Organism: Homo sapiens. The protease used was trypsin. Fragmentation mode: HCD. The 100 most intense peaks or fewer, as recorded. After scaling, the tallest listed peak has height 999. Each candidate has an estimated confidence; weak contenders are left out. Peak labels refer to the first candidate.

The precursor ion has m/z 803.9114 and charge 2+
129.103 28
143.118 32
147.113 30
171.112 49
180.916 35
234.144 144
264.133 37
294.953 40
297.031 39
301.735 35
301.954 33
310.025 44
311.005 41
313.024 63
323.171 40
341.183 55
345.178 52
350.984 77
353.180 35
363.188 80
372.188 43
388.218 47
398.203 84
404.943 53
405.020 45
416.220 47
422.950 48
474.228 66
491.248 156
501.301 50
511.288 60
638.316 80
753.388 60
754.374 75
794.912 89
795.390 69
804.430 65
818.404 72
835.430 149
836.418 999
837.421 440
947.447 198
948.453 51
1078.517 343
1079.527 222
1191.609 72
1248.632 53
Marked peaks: 147.113 y1; 234.144 y2; 363.188 y3; 491.248 y4; 638.316 y5; 836.418 y7; 1078.517 y9; 1191.609 y10; 1248.632 y11; 171.112 b2; 416.220 b5; 129.103 y1-H2O; 345.178 y3-H2O; 818.404 y7-H2O; 947.447 y8-NH3; 341.183 b4-H2O; 398.203 b5-H2O; 511.288 b6-H2O; 753.388 b8-H2O; 754.374 b8-NH3; 143.118 a2; 388.218 a5; 794.912 parent-H2O 2+; 795.390 parent-NH3 2+; 372.188 SGLN internal; 837.421 y7 M+1; 948.453 y8-NH3 M+1; 1079.527 y9 M+1
Peptide candidates:
1) LGTSGLNQPTFQQ[+0.9840]SK: highly likely
Modifications: deamidation on Q13
Formula: C69H111N19O25
Explained intensity: 79%
Bonds covered: 10 of 14
From protein: CCR4-NOT transcription complex subunit 1 (CNOT1, A5YKK6)
Species: Homo sapiens